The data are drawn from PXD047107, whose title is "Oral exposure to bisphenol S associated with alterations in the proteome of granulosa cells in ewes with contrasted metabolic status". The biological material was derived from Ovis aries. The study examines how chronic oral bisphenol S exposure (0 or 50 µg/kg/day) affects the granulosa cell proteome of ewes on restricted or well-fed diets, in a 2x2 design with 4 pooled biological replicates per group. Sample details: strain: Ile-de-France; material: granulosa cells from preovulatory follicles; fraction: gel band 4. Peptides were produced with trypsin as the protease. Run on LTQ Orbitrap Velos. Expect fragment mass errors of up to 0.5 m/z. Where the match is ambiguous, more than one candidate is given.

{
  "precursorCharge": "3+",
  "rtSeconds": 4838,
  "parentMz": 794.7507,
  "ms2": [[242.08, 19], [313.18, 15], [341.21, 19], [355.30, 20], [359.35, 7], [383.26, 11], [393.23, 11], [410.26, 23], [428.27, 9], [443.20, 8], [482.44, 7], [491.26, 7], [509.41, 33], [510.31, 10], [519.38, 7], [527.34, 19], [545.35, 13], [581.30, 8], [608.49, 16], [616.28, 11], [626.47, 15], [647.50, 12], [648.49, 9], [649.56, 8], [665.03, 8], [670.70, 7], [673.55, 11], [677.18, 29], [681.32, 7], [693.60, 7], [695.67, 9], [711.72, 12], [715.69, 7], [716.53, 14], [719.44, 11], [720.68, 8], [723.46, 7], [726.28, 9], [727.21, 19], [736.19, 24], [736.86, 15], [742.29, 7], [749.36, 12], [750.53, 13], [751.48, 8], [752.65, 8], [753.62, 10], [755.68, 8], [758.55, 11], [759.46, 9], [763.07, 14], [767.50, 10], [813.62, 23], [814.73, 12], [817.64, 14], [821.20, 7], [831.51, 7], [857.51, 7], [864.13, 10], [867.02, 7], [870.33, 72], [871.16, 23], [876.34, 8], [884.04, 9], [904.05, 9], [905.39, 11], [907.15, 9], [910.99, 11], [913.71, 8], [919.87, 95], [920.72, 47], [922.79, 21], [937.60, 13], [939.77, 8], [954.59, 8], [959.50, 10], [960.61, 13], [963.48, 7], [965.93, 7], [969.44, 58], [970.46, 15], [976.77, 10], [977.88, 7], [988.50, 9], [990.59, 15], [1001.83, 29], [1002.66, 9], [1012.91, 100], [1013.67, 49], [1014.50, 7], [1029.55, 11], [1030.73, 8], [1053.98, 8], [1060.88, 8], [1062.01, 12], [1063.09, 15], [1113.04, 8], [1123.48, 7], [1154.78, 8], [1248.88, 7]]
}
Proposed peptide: TGTVSVVC(pam)LVNDFYPKDINVK, likely
Marked peaks: 716.53 [y6], 813.62 [y7], 1123.48 [y9], 677.18 [y11²⁺], 870.33 [y14²⁺], 919.87 [y15²⁺], 969.44 [y16²⁺], 1012.91 [y17²⁺], 1062.01 [y18²⁺], 742.29 [y19³⁺], 545.35 [b6], 959.50 [y8-NH3], 242.08 [b3-H2O], 341.21 [b4-H2O], 428.27 [b5-H2O], 527.34 [b6-H2O], 814.73 [y7 13C]